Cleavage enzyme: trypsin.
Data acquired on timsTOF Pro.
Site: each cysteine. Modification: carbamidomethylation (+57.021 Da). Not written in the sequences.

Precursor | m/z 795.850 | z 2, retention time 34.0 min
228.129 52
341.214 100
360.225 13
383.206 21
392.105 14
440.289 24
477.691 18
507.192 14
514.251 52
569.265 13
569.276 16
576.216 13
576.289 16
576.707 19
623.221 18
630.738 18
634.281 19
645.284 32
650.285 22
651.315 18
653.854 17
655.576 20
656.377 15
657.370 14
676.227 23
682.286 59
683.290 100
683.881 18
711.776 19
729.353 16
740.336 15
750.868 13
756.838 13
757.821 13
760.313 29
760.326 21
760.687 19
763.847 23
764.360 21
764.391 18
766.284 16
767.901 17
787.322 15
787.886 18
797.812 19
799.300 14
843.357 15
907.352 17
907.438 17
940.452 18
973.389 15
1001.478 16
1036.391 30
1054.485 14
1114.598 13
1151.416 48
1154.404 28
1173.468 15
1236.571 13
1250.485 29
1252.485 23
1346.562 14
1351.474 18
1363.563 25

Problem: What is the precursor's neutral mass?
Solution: (m/z − 1.00728) × 2 = 1589.685 Da.

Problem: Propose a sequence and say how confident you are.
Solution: NILVDEM(ox)DMMHAR, secure, 99%

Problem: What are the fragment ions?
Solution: [(383.206, "y3"), (514.251, "y4"), (645.284, "y5"), (760.326, "y6"), (907.352, "y7"), (1036.391, "y8"), (1151.416, "y9"), (576.216, "y9++"), (1250.485, "y10"), (1363.563, "y11"), (682.286, "y11++"), (228.129, "b2"), (341.214, "b3"), (440.289, "b4"), (843.357, "y7-CH4SO"), (1346.562, "y11-NH3"), (650.285, "y11-CH4SO++"), (763.847, "prec-CH4SO++"), (392.105, "int(DEM(ox))")]

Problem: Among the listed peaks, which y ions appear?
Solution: y3, y4, y5, y6, y7, y8, y9, y10 and y11.